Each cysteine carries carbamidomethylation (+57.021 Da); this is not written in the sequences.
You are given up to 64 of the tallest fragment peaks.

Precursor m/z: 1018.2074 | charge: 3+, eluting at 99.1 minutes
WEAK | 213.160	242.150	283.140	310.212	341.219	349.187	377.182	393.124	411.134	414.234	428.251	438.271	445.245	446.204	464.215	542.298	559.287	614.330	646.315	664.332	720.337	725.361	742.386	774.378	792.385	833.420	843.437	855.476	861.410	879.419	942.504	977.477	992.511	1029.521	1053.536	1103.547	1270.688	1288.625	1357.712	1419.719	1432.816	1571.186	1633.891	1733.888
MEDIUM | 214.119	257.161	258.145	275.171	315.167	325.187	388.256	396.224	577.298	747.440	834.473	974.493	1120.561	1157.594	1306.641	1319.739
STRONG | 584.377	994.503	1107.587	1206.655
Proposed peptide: AAAYSLSQSIQWLSNLIVLCSYPVIQK
Est. probability: 99%
Also possible: none close
PTMs: only the fixed ones
Monoisotopic mass: 3051.6103 Da
Error: -3.3 ppm
Backbone bonds with an ion: 21 of 26
From protein: Glucose transport protein (GTP1, Q26579)
Protein positions: 406-432
Protein's organism: Schistosoma mansoni
Annotated peaks: 275.171 = y2 | 388.256 = y3 | 584.377 = y5 | 747.440 = y6 | 834.473 = y7 | 994.503 = y8 | 1107.587 = y9 | 1206.655 = y10 | 1319.739 = y11 | 1432.816 = y12 | 1633.891 = y14 | 214.119 = b3 | 377.182 = b4 | 464.215 = b5 | 577.298 = b6 | 664.332 = b7 | 792.385 = b8 | 879.419 = b9 | 992.511 = b10 | 1120.561 = b11 | 1306.641 = b12 | 1419.719 = b13 | 1733.888 = b16 | 257.161 = y2-H2O | 258.145 = y2-NH3 | 977.477 = y8-NH3 | 446.204 = b5-H2O | 559.287 = b6-H2O | 646.315 = b7-H2O | 774.378 = b8-H2O | 861.410 = b9-H2O | 974.493 = b10-H2O | 1103.547 = b11-NH3 | 1288.625 = b12-H2O | 349.187 = a4 | 213.160 = int. IV | 242.150 = int. IQ | 310.212 = int. PVI | 315.167 = int. LSN | 341.219 = int. NLI | 393.124 = int. CSY-H2O | 411.134 = int. CSY | 428.251 = int. LSNL | 438.271 = int. PVIQ

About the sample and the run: The sample was taken from Schistosoma mansoni. Conditions of this sample: material: esophageal fragment; time: adult, 45 days after mouse infection. Enzymatic digestion was performed using trypsin.